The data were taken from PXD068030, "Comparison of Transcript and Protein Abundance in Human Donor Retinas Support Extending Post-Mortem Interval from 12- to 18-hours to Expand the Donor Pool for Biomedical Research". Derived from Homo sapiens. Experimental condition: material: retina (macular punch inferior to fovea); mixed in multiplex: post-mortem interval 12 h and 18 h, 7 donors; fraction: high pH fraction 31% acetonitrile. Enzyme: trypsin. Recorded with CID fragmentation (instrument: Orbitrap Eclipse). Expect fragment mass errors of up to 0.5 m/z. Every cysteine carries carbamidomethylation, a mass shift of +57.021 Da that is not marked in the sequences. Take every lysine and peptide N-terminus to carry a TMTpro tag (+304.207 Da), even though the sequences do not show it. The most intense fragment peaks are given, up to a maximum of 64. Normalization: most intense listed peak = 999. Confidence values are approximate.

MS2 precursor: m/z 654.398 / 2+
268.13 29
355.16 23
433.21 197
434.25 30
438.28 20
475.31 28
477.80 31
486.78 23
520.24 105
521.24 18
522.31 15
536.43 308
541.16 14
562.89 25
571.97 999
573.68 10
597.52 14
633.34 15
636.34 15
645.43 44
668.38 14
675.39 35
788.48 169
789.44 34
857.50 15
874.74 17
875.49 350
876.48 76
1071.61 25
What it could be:
1. AGSIHSK	high, 90%
Mods: only the fixed ones | Monoisotopic mass: 1306.7854 Da | Intensity explained: 38% | Bond coverage: 3 of 6 | Source protein: Frizzled-3 (FZD3, Q9NPG1) | Species: Homo sapiens | Precursor neutral mass: 1306.781 Da | Order taken from the database: A1-G2, H5-K7
Fragment annotation: b2 433.21 | b3 520.24 | b4 633.34 | precursor-H2O^2 645.43 | y3 675.39 | y4 788.48 | y4 iso1 789.44 | y5 875.49 | y5 iso1 876.48